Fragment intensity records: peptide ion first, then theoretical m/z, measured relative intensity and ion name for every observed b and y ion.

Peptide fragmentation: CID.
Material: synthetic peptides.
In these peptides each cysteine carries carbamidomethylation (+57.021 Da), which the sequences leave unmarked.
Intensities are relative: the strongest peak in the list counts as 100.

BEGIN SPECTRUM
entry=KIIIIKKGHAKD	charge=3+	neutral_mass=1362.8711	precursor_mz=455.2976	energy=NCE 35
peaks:
> 134.045(2) (y1)
> 242.186(3) (b2)
> 262.140(3) (y2)
> 328.180(9) (y6 2+)
> 333.177(3) (y3)
> 355.270(3) (b3)
> 392.227(4) (y7 2+)
> 419.318(6) (b7 2+)
> 448.769(13) (y8 2+)
> 468.354(3) (b4)
> 505.311(14) (y9 2+)
> 527.257(12) (y5)
> 551.877(13) (b10 2+)
> 561.853(91) (y10 2+)
> 581.438(5) (b5)
> 615.924(10) (b11 2+)
> 618.395(100) (y11 2+)
> 655.352(6) (y6)
> 709.533(5) (b6)
> 783.447(3) (y7)
END SPECTRUM

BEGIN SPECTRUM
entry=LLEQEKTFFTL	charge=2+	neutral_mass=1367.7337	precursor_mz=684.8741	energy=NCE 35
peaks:
> 227.175(3) (b2)
> 233.150(4) (y2)
> 356.218(2) (b3)
> 380.218(2) (y3)
> 484.277(2) (b4)
> 527.286(4) (y4)
> 568.803(3) (b9 2+)
> 571.790(4) (y9 2+)
> 613.319(4) (b5)
> 619.327(100) (b10 2+)
> 628.334(6) (y5)
> 756.429(3) (y6)
> 842.462(2) (b7)
> 885.472(2) (y7)
> 989.530(4) (b8)
> 1013.530(4) (y8)
> 1136.599(8) (b9)
> 1142.573(4) (y9)
> 1237.646(2) (b10)
END SPECTRUM

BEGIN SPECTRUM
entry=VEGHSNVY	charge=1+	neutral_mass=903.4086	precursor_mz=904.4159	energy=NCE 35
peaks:
> 395.193(3) (y3)
> 423.199(6) (b4)
> 510.231(8) (b5)
> 619.283(3) (y5)
> 624.274(14) (b6)
> 676.305(14) (y6)
> 723.342(100) (b7)
> 805.348(1) (y7)
END SPECTRUM

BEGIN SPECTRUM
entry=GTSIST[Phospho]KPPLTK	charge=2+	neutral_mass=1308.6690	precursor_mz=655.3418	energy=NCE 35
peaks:
> 246.108(3) (b3)
> 248.160(9) (y2)
> 342.226(2) (y6 2+)
> 359.193(6) (b4)
> 361.245(3) (y3)
> 378.170(1) (b7 2+)
> 426.697(4) (b8 2+)
> 446.225(5) (b5)
> 458.297(12) (y4)
> 475.223(2) (b9 2+)
> 476.249(11) (y8 2+)
> 531.765(4) (b10 2+)
> 532.791(17) (y9 2+)
> 555.350(100) (y5)
> 576.307(33) (y10 2+)
> 582.289(6) (b11 2+)
> 627.239(17) (b6)
> 683.445(31) (y6)
> 755.333(14) (b7)
> 852.386(5) (b8)
> 864.459(4) (y7)
> 951.491(17) (y8)
> 1062.523(18) (b10)
> 1064.575(3) (y9)
> 1163.571(6) (b11)
END SPECTRUM

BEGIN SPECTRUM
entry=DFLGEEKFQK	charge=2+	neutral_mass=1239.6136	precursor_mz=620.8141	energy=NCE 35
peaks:
> 263.103(33) (b2)
> 275.171(7) (y2)
> 340.192(1) (y5 2+)
> 376.187(8) (b3)
> 404.714(5) (y6 2+)
> 410.198(2) (b7 2+)
> 422.240(1) (y3)
> 433.208(24) (b4)
> 483.732(2) (b8 2+)
> 489.766(85) (y8 2+)
> 547.761(4) (b9 2+)
> 550.335(18) (y4)
> 562.251(10) (b5)
> 563.301(77) (y9 2+)
> 679.377(25) (y5)
> 691.293(5) (b6)
> 808.420(17) (y6)
> 865.441(100) (y7)
> 966.457(5) (b8)
> 978.525(27) (y8)
> 1094.515(8) (b9)
END SPECTRUM

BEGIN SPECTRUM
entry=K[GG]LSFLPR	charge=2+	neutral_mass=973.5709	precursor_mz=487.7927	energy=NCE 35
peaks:
> 175.119(8) (y1)
> 266.666(1) (y4 2+)
> 272.172(27) (y2)
> 295.668(12) (b4 2+)
> 310.182(1) (y5 2+)
> 356.229(51) (b2)
> 366.724(2) (y6 2+)
> 385.256(13) (y3)
> 400.737(3) (b6 2+)
> 443.261(17) (b3)
> 532.324(18) (y4)
> 590.330(11) (b4)
> 619.356(100) (y5)
> 703.414(18) (b5)
> 732.440(11) (y6)
> 800.466(2) (b6)
END SPECTRUM

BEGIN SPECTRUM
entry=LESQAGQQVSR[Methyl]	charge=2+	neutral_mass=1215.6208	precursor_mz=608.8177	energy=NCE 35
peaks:
> 189.135(14) (y1)
> 243.134(17) (b2)
> 276.167(25) (y2)
> 330.166(3) (b3)
> 344.690(3) (y6 2+)
> 375.235(15) (y3)
> 380.209(3) (y7 2+)
> 444.238(9) (y8 2+)
> 458.225(13) (b4)
> 487.754(100) (y9 2+)
> 503.294(25) (y4)
> 529.262(27) (b5)
> 552.276(8) (y10 2+)
> 586.283(40) (b6)
> 631.352(10) (y5)
> 688.374(85) (y6)
> 714.342(8) (b7)
> 759.411(63) (y7)
> 842.400(7) (b8)
> 887.469(7) (y8)
> 941.469(20) (b9)
> 974.501(37) (y9)
> 1028.501(12) (b10)
END SPECTRUM

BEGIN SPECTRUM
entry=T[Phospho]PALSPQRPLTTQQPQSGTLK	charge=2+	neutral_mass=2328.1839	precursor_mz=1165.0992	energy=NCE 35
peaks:
> 730.409(7) (y7)
> 890.489(3) (y16 2+)
> 934.005(7) (y17 2+)
> 986.527(1) (y9)
> 990.547(10) (y18 2+)
> 1035.504(1) (b19 2+)
> 1074.592(100) (y20 2+)
> 1087.574(1) (y10)
> 1092.047(1) (b20 2+)
> 1398.759(2) (y13)
> 1779.971(1) (y16)
END SPECTRUM